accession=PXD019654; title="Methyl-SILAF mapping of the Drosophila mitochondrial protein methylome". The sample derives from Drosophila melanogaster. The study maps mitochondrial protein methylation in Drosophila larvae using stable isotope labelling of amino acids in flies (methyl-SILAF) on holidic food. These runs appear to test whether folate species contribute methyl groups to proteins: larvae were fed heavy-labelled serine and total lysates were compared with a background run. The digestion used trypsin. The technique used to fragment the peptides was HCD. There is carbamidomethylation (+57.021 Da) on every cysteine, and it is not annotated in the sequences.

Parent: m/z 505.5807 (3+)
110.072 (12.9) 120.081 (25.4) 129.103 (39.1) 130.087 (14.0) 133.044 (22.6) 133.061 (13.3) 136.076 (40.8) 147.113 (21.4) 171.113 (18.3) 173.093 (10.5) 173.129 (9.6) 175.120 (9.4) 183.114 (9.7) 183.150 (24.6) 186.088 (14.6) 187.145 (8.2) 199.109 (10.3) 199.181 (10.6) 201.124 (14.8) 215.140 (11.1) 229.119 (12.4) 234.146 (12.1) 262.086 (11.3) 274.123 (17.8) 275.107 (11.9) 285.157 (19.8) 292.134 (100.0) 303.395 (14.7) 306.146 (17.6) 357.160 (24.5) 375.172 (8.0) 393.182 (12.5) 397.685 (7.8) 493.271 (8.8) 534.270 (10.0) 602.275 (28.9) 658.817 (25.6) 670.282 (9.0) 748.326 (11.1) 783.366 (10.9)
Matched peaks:
- 147.113: y1
- 234.146: y2
- 534.270: y4
- 602.275: y10^2
- 658.817: y11^2
- 199.109: b2
- 129.103: y1-H2O
- 130.087: y1-NH3
- 171.113: a2
Peptide candidates:
#1 TPIGDRPEDWNSK 0.90
Theoretical neutral mass: 1513.7161 Da
Error: +2.7 ppm
Explained intensity: 25%
Cleavages seen: 5 of 12
Protein match: Distal membrane arm assembly component 2 (Dmac2, Q9VPC1)
Protein positions: 59-71
Species: Drosophila melanogaster
Observed mass: 1513.720 Da
Residues the ladder does not order: T1-P2, G4-D9, W10-N11